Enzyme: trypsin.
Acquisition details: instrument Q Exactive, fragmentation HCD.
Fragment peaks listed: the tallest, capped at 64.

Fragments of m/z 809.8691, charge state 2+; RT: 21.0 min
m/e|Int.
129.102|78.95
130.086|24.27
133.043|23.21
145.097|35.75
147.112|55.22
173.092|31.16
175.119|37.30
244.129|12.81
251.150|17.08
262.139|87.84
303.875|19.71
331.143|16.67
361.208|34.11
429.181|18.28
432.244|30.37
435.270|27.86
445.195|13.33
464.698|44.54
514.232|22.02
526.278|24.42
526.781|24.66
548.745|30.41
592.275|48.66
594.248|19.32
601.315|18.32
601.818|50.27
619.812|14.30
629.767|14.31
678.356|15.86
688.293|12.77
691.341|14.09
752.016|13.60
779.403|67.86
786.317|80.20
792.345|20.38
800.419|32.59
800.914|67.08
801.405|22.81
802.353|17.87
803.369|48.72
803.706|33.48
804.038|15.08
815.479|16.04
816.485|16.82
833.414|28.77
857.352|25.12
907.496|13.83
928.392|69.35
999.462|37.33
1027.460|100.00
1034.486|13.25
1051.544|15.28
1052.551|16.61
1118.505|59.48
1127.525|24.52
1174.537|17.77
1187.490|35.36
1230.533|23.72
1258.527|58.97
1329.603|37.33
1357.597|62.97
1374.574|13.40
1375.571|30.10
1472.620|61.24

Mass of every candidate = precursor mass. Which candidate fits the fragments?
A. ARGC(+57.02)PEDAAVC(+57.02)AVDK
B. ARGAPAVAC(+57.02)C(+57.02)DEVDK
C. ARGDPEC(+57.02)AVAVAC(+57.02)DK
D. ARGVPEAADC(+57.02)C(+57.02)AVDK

Select A (ARGC(+57.02)PEDAAVC(+57.02)AVDK). Matched b and y ions stand at 22 for A, 7 for B, 11 for C and 13 for D.

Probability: 0.99
Peak assignments:
ion	m/z
y(1) +K	147.112
y(2) +D	262.139
y(3) +V	361.208
y(4) +A	432.244
y(5) +C(+57.02)	592.275
y(6) +V	691.341
y(8) +AA	833.414
y(11) +PED	1174.537
b(4)	445.195
b(7) +PED	786.317
b(8) +A	857.352
b(8) 2+	429.181
b(9) +A	928.392
b(9) 2+	464.698
b(10) +V	1027.460
b(10) 2+	514.232
b(11) +C(+57.02)	1187.490
b(11) 2+	594.248
b(12) +A	1258.527
b(12) 2+	629.767
b(13) +V	1357.597
b(14) +D	1472.620
y(1)-H2O	129.102
y(1)-NH3	130.086
y(2)-H2O	244.129
y(13)-NH3	1374.574
a(10)	999.462
a(12)	1230.533
a(13)	1329.603
int AVC(+57.02)	331.143
imm. C(cam)	133.043